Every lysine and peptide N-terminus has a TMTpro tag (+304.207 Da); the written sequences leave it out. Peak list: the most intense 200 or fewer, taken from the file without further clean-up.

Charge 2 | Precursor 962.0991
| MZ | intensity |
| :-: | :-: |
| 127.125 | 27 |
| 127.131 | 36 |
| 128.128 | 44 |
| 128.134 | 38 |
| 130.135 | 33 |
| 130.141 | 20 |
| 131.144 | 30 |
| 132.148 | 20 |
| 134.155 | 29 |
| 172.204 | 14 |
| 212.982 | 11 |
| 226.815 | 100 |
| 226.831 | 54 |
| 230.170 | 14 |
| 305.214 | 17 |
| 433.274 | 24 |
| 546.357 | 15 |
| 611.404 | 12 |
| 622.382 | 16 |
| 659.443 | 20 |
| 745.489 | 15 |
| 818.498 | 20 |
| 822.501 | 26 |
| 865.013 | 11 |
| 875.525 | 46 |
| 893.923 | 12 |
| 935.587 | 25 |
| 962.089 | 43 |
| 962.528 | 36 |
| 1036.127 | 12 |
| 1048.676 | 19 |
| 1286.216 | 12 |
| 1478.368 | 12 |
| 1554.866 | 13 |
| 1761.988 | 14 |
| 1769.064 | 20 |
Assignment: QILYLLGPVGGGK (99%)
Monoisotopic mass: 1922.1850 Da
Precursor error: -0.7 ppm
Matched intensity: 56%
Bond coverage: 8 of 12
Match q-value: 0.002
Residues the ladder does not order: P8-V9, G10-K13
Peak assignments: reporter = 127.13, reporter = 127.13, reporter = 128.13, reporter = 128.13, reporter = 130.14, reporter = 130.14, reporter = 131.14, reporter = 132.15, reporter = 134.16, intact tag = 305.21, b1 = 433.27, b2 = 546.36, y4 = 622.38, b3 = 659.44, y6 = 818.50, b4 = 822.50, y7 = 875.53, b5 = 935.59, b6 = 1048.68

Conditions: The sample was digested using trypsin. Measured on Orbitrap Fusion Lumos.